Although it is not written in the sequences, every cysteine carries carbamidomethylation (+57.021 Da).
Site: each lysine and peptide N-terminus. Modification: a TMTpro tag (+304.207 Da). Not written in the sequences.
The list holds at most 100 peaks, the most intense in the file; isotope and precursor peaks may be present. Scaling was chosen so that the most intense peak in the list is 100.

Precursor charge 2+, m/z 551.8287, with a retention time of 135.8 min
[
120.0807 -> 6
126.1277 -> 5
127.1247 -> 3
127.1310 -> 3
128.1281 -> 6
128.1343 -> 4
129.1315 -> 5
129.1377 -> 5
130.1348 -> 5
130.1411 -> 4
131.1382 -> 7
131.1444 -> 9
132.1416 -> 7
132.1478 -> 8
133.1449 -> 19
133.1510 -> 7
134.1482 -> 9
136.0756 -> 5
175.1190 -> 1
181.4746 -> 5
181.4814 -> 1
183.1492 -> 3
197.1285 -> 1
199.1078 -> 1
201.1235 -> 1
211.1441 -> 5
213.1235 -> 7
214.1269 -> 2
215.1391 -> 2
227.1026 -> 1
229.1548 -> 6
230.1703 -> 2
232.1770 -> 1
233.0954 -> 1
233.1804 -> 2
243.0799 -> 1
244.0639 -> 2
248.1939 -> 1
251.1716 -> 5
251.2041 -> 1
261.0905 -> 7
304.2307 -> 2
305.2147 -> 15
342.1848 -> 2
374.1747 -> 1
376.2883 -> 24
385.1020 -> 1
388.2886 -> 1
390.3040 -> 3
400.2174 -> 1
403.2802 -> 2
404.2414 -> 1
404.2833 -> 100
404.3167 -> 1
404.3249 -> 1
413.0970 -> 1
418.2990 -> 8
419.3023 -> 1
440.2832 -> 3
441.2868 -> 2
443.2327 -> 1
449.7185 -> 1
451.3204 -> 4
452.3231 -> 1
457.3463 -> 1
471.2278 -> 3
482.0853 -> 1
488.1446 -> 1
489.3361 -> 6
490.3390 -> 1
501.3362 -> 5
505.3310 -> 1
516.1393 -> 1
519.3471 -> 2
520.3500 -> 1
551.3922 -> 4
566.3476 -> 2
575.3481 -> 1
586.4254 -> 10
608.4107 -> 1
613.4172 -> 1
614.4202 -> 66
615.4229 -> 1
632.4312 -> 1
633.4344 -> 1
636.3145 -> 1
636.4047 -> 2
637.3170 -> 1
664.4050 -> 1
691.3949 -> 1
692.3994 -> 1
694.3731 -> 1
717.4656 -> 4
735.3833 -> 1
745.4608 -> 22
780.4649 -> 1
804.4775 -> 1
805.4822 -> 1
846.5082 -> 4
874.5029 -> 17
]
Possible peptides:
#1 VPIMELP	45%
#2 VPLMELP	45%
Mass alone cannot separate the I and L versions.
Neutral mass: 1101.643 Da
Peak annotations for the first candidate: 126.1277 [reporter]; 127.1247 [reporter]; 127.1310 [reporter]; 128.1281 [reporter]; 128.1343 [reporter]; 129.1315 [reporter]; 129.1377 [reporter]; 130.1348 [reporter]; 130.1411 [reporter]; 131.1382 [reporter]; 131.1444 [reporter]; 132.1416 [reporter]; 132.1478 [reporter]; 133.1449 [reporter]; 133.1510 [reporter]; 134.1482 [reporter]; 211.1441 [y2-H2O]; 229.1548 [y2]; 233.0954 [int ME-CO]; 243.0799 [int ME-H2O]; 261.0905 [int ME]; 305.2147 [intact tag]; 342.1848 [int PIM]; 374.1747 [int IME]; 376.2883 [a1]; 404.2833 [b1]; 471.2278 [y4-H2O]; 501.3362 [b2]; 586.4254 [a3]; 614.4202 [b3]; 615.4229 [b3 13C]; 717.4656 [a4]; 745.4608 [b4]; 846.5082 [a5]; 874.5029 [b5]

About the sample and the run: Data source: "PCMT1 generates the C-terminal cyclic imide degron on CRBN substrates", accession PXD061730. The study covers Homo sapiens and Mus musculus. Recorded for this sample: run type: fraction series; material: hippocampus; tmt channels: wild type and Crbn knockout mice (4 each); fraction: 7. Protease for the digest: trypsin. The spectra come from Orbitrap Eclipse, and fragmentation was by HCD.